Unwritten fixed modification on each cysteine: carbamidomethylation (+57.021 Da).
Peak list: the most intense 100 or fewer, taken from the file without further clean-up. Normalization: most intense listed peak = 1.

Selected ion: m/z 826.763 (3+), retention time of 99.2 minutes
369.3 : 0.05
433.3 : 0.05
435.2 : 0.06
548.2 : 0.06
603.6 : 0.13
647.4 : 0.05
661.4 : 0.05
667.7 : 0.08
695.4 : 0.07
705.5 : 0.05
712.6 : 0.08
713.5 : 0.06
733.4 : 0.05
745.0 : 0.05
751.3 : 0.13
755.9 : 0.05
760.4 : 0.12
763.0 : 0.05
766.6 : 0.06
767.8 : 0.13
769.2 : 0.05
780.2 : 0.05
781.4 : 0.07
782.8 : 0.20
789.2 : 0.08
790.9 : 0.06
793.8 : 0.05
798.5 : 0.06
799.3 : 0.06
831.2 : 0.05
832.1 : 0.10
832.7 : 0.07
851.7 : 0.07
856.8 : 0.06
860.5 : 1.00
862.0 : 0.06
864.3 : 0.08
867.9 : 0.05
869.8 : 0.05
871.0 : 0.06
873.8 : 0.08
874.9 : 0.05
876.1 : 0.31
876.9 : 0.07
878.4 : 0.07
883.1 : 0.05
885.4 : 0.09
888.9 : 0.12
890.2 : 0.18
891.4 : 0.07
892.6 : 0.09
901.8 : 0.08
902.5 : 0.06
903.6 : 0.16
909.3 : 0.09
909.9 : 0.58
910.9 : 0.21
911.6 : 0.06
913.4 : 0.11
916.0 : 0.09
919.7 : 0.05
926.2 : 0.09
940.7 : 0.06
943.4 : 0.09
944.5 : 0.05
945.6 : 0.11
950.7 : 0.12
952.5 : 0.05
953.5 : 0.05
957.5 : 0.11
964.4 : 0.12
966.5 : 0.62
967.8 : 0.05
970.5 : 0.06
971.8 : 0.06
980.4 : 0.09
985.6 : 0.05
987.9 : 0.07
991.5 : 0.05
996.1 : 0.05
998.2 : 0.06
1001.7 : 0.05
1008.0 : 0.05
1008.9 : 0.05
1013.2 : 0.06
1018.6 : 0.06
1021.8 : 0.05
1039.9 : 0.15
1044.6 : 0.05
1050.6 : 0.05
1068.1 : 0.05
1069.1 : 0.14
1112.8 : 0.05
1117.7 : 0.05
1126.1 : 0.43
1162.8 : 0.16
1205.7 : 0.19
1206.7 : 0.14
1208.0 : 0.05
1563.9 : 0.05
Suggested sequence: DIDGFLVGGASLKPEFHNIVNVH (99%)
Molecular formula: C113H172N30O33
Monoisotopic mass: 2477.2703 Da
Bond coverage: 10 of 22
Specificity: one end was not made by the enzyme
Assigned peaks: 369.3 [y3+], 548.2 [b5+], 603.6 [y10++], 661.4 [b6+], 695.4 [y6+], 712.6 [y20+++], 760.4 [b7+], 767.8 [y13++], 892.6 [b17++], 909.9 [y17++], 945.6 [b10+], 957.5 [y18-NH3++ or y18-H2O++], 966.5 [y18++], 1039.9 [y19++], 1068.1 [y20++], 1112.8 [b21++], 1205.7 [y10+], 1206.7 [y10+ iso1]

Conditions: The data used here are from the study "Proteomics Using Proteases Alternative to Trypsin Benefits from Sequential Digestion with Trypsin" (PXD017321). The specimen is from Schizosaccharomyces pombe OY26. Sample details: strain: oy26; material: whole cell lysate; extract: in-gel digest with AspN. The proteins were cleaved with Asp-N. The measurements used LTQ Orbitrap Elite as the mass spectrometer and CID for fragmentation. Fragment tolerance: 0.5 m/z.